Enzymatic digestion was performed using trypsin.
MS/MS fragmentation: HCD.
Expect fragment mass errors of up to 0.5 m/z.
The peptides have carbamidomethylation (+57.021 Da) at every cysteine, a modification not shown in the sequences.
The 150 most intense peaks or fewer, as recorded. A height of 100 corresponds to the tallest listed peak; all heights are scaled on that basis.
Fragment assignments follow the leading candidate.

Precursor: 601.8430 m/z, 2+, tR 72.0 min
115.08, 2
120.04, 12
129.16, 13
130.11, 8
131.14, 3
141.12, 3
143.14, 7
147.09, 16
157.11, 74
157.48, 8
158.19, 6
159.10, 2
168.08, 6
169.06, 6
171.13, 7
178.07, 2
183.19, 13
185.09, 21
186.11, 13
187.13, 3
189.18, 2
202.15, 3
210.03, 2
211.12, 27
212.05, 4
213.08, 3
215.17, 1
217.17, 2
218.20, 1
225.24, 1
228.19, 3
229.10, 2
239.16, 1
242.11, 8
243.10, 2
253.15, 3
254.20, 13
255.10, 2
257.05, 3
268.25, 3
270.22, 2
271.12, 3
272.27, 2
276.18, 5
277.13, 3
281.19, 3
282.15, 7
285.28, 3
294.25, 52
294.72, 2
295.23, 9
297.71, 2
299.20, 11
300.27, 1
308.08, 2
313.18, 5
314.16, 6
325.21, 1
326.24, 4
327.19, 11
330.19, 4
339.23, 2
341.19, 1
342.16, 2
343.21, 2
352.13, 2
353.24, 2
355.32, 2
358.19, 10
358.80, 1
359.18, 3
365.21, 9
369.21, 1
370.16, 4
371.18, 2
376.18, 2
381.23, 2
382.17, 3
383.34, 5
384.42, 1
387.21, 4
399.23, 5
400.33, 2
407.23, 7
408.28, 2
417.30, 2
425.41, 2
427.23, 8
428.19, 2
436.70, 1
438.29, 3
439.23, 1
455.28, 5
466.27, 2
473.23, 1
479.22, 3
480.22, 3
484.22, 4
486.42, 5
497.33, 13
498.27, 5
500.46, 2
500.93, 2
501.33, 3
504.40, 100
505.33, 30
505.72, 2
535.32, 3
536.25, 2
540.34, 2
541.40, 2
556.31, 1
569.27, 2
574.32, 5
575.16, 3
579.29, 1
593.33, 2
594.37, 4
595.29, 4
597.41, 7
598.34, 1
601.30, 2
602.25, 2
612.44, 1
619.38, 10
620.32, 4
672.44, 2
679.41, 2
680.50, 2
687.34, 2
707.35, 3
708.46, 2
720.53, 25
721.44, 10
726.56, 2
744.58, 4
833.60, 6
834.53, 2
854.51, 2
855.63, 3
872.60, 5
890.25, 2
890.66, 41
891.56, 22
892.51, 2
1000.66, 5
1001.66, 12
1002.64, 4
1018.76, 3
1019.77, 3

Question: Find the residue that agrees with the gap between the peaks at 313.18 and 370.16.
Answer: The interval measures 56.98 and matches glycine (G), residue mass 57.02.

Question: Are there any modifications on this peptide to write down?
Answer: No modifications to list.

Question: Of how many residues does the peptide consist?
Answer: Its length is 11 residues.

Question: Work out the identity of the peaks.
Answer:
147.09  y1+ +K
294.25  y2+ +F
407.23  y3+ +L
504.40  y4+ +P
619.38  y5+ +D
720.53  y6+ +T
833.60  y7+ +I
890.66  y8+ +G
185.09  b2+ +AL
313.18  b3+ +Q
370.16  b4+ +G
129.16  y1-H2O+
486.42  y4-H2O+
872.60  y8-H2O+
1000.66  y9-H2O+
1001.66  y9-NH3+
157.11  a2+
285.28  a3+
120.04  imm F
408.28  y3+ iso1
505.33  y4+ iso1
620.32  y5+ iso1
721.44  y6+ iso1
834.53  y7+ iso1
1002.64  y9-NH3+ iso1

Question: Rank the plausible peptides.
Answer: ALQGITDPLFK
Confidence: near certain
Lower-ranked matches: n/a

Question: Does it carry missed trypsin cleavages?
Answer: There are none.

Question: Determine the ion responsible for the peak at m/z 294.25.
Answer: You are looking at y2+ at m/z 294.25, which corresponds to the last 2 residues (FK), charge 1+.